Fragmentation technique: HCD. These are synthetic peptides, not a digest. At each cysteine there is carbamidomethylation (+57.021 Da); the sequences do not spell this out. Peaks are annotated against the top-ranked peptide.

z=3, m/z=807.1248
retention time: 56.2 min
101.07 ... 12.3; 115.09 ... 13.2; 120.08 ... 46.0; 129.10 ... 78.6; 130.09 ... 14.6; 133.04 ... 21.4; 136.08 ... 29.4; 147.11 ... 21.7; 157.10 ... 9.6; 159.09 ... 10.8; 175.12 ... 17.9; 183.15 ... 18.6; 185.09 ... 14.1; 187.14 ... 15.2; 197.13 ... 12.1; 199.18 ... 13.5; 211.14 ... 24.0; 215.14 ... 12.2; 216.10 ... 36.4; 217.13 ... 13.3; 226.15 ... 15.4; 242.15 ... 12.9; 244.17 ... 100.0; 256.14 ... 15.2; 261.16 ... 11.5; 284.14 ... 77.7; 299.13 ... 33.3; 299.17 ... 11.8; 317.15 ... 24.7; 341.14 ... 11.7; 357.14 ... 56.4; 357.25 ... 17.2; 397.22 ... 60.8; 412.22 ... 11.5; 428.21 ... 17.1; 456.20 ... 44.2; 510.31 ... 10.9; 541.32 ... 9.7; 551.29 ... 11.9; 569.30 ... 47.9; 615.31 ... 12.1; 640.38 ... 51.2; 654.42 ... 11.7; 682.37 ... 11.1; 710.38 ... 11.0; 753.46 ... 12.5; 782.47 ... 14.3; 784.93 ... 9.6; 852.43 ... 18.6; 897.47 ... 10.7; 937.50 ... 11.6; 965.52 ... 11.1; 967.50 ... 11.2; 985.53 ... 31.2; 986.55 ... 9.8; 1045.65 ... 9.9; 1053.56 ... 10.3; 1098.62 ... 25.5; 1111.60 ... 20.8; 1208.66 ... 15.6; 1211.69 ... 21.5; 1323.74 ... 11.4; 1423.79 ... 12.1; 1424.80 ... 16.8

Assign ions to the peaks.
ion	m/z
y1	147.11
y2	244.17
y3	357.25
y5	640.38
y6	753.46
y10	1111.60
y11	1208.66
b2	216.10
b3	317.15
b6	615.31
b9	985.53
b10	1098.62
b11	1211.69
y1-H2O	129.10
y1-NH3	130.09
y2-H2O	226.15
b3-H2O	299.13
b4-H2O	412.22
b7-H2O	710.38
b9-H2O	967.50
int. IQG	299.17
int. PSGD	357.14
int. IPW	397.22
int. IPWI	510.31
Imm-Q	101.07
Imm-W	159.09

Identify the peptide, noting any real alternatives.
{"SQTIQGLKELLPSGDVIPWIPK": 0.99}

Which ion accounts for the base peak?
The ion at m/z 244.17 is y2, corresponding to the last 2 residues (PK), charge 1+.

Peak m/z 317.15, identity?
Identity of m/z 317.15: b3 - the first 3 residues (SQT), charge 1+.